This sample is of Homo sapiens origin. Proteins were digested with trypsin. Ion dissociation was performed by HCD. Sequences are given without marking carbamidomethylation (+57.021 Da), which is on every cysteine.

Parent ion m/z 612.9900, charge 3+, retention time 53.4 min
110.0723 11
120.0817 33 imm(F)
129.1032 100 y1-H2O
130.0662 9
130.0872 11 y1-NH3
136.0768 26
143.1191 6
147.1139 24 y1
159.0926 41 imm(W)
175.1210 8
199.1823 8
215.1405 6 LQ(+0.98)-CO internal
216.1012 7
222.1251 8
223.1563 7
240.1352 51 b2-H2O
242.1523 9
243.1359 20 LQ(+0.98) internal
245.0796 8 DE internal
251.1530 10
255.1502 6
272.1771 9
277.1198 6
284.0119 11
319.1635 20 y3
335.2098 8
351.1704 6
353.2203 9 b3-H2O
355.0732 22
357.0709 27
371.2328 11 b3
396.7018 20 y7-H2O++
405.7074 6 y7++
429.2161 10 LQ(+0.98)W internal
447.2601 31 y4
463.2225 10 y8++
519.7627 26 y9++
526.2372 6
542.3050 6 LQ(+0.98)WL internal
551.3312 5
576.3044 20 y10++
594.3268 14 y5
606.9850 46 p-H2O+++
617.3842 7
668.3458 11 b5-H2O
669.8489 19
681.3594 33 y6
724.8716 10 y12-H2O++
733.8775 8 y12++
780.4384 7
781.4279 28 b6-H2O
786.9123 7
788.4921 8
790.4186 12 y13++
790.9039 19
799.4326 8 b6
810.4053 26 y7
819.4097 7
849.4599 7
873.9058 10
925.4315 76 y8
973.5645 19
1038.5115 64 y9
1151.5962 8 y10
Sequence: EKLQ(+0.98)WLLDESFKGDK
Conf.: 99%
Mods: deamidation on Q4; Chemical formula: C84H129N19O27; Theoretical neutral mass: 1835.9305 Da; Mass error: +9.6 ppm; Matched intensity: 71%; Bonds covered: 11 of 14; Protein match: Endoplasmic reticulum aminopeptidase 1 (ERAP1, Q9NZ08); Location: 812-826; Observed mass: 1835.948 Da